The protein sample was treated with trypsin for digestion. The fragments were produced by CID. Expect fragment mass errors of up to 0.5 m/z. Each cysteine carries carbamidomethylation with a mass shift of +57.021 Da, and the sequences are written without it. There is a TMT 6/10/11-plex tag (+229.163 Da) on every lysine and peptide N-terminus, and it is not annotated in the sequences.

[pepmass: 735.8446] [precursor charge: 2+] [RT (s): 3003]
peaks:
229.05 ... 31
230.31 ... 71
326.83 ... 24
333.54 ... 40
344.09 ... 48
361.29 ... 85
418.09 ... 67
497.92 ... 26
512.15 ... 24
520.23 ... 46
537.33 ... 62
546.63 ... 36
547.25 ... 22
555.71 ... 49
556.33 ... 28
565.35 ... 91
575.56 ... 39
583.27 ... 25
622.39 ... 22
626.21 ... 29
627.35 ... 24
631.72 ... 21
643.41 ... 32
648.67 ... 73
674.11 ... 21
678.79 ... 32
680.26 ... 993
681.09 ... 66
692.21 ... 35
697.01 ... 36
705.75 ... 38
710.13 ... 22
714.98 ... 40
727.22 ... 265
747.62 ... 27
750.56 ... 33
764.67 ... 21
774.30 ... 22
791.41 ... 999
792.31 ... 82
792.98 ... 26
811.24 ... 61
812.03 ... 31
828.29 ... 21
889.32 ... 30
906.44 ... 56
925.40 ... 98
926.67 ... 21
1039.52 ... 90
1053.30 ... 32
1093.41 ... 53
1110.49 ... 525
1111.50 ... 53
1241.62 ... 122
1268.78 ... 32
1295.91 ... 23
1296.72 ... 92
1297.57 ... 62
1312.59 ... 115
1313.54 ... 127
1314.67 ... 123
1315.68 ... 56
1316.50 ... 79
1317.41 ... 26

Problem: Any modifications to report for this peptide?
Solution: No reportable modification.

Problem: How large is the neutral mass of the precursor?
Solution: First m/z − 1.00728, then × 2: 1469.675 Da.

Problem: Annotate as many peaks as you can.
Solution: 791.41 y6; 906.44 y7 +D; 1110.49 y9 +GF; 565.35 b3 +MGF; 680.26 b4 +D; 925.40 b6 +MN; 1039.52 b7 +N; 1296.72 b9 +AW; 643.41 y5-17; 774.30 y6-17; 889.32 y7-17; 537.33 a3; 361.29 y2 or b1; 727.22 p-18(2+); 681.09 b4 isotope; 792.31 y6 isotope; 1111.50 y9 isotope; 1297.57 b9 isotope

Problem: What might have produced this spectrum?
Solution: MGFDMNNAWR
ID confidence: very high, 99%

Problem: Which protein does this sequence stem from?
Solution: Phosphatidylinositol-3,5-bisphosphate 3-phosphatase MTMR3 (MTMR3, Q13615, Homo sapiens), residues 168 to 177; it is shared, with other genes numbering 1.

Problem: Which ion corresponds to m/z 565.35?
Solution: The signal at m/z 565.35 is annotated b3: the first 3 residues (MGF), charge 1+.

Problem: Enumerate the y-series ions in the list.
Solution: y6, y7 and y9.